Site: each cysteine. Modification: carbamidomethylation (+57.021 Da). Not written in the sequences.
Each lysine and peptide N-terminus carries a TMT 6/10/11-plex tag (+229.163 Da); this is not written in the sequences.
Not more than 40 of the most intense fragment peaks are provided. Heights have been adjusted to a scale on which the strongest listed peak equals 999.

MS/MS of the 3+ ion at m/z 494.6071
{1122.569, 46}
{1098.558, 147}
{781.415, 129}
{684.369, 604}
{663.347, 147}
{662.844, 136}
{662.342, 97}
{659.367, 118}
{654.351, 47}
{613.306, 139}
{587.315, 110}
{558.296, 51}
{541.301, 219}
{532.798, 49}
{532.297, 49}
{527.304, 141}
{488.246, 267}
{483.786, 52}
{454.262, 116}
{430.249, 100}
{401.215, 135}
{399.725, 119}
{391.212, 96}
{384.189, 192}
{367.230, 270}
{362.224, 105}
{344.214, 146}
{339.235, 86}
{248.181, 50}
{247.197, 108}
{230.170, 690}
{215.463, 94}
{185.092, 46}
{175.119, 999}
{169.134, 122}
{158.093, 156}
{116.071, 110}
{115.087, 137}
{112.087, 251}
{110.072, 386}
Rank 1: HSSTRPVSPER, 0.99
Chemical formula: C59[13C]4H105N20[15N]O20 | Matched intensity: 71% | Backbone bonds with an ion: 7 of 10 | Taxon: Mus musculus | Precursor neutral mass: 1480.799 Da | Order not fixed by the main ion series: S3-R5, P9-E10
Peaks accounted for: 175.119: y1 +R, 401.215: y3 +PE, 488.246: y4 +S, 587.315: y5 +V, 684.369: y6 +P, 558.296: y10^2, 367.230: b1 +H, 454.262: b2 +S, 399.725: b5^2 +STR, 654.351: b10^2, 158.093: y1-17, 384.189: y3-17, 1098.558: y10-17, 781.415: b5-17, 391.212: b5-17^2, 532.297: b8-18^2, 339.235: a1, 185.092: int SP, 110.072: H immonium, 112.087: R-17 immonium, 230.170: intact tag, 532.798: b8-18^2 iso1

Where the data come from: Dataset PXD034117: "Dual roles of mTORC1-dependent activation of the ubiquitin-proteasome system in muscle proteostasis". The origin of the sample is Mus musculus. Experimental condition: material: skeletal muscle. Digestion of the proteins employed trypsin. The instrument used was Q Exactive HF.